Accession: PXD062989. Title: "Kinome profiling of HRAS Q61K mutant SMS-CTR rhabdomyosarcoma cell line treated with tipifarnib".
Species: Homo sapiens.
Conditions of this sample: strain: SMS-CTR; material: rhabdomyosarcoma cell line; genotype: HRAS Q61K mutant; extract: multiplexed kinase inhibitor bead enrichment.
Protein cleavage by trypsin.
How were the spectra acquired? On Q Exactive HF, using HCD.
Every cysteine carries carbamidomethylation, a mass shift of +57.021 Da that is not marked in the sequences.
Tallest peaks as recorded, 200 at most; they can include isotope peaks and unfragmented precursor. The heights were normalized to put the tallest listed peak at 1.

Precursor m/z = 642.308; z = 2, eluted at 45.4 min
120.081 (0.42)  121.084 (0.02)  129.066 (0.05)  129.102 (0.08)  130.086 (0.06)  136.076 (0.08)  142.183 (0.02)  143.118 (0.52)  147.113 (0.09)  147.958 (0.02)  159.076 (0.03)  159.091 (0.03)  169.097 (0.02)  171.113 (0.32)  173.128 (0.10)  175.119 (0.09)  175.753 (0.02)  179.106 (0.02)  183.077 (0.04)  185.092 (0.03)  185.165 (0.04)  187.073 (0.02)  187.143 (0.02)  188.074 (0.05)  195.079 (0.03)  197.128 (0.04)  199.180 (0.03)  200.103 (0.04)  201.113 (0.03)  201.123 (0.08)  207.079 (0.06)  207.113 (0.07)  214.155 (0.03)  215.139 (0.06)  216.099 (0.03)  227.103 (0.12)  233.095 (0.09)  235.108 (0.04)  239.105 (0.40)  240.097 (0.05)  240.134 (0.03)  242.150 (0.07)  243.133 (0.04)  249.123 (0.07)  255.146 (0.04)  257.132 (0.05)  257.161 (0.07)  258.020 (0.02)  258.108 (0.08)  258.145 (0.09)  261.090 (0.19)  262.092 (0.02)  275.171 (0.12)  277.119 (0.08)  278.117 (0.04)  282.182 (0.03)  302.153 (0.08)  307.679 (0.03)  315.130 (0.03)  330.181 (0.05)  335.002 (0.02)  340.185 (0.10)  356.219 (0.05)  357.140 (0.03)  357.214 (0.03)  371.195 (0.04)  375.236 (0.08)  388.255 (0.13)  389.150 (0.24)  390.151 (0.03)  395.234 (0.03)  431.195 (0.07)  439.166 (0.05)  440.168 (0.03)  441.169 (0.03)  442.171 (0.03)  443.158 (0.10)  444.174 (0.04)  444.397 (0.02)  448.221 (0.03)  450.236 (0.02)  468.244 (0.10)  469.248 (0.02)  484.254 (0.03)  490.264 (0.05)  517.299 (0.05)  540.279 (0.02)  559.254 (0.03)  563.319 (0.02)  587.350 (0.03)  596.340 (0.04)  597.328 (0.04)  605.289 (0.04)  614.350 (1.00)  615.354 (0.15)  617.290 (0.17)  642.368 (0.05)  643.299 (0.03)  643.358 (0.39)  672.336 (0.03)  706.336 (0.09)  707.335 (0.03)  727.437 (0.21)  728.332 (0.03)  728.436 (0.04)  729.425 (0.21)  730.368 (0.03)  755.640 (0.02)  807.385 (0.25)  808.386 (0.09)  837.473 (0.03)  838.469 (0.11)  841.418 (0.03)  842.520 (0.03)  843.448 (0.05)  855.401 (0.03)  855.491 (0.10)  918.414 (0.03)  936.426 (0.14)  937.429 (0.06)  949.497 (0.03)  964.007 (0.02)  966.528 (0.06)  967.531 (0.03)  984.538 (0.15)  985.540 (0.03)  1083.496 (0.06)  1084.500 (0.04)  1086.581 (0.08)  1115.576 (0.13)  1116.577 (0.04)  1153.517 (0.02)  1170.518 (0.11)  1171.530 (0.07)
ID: LSFETTDDSLR, probability 0.99
PTMs: none | Theoretical neutral mass: 1282.6041 Da | Explained intensity: 18% | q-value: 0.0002 | Organism: Homo sapiens
Peak annotations: 120.08 -> imm. F | 121.08 -> imm. F 13C | 173.13 -> a2 | 175.12 -> y1 | 201.12 -> b2 | 330.18 -> b3-H2O | 375.24 -> y3 | 490.26 -> y4 | 605.29 -> y5 | 706.34 -> y6 | 707.34 -> y6 13C | 807.39 -> y7 | 808.39 -> y7 13C | 918.41 -> y8-H2O | 936.43 -> y8 | 937.43 -> y8 13C | 1083.50 -> y9 | 1084.50 -> y9 13C | 1170.52 -> y10 | 1171.53 -> y10 13C